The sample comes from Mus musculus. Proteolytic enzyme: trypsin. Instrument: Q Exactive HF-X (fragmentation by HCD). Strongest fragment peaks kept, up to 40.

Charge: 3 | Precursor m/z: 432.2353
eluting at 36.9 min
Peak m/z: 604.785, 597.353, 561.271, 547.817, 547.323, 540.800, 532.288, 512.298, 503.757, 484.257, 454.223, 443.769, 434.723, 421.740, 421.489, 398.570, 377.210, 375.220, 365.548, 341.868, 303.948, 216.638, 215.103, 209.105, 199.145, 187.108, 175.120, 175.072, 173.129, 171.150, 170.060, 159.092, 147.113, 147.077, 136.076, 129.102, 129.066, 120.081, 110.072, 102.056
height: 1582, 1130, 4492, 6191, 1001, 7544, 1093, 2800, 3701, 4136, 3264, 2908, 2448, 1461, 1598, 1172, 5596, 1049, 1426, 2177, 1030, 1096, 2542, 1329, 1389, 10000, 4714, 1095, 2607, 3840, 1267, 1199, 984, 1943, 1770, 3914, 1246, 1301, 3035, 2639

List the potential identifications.
DVLVDHEGVRR
Match confidence: confident
Close rivals: -

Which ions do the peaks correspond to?
imm. E: 102.056
imm. H: 110.072
y1+: 175.120
a2+: 187.108
b2+: 215.103
y6++: 377.210
y7++: 434.723
y8++: 484.257
y9-NH3++: 532.288
y9++: 540.800

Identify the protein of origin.
Queuosine 5'-phosphate N-glycosylase/hydrolase (QNG1, G3X8U3), residues 20 to 30.

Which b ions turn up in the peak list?
b2.

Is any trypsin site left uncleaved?
1, located after R10.

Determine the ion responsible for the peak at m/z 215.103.
m/z 215.103 is labelled b2+, which refers to the first 2 residues (DV), charge 1+.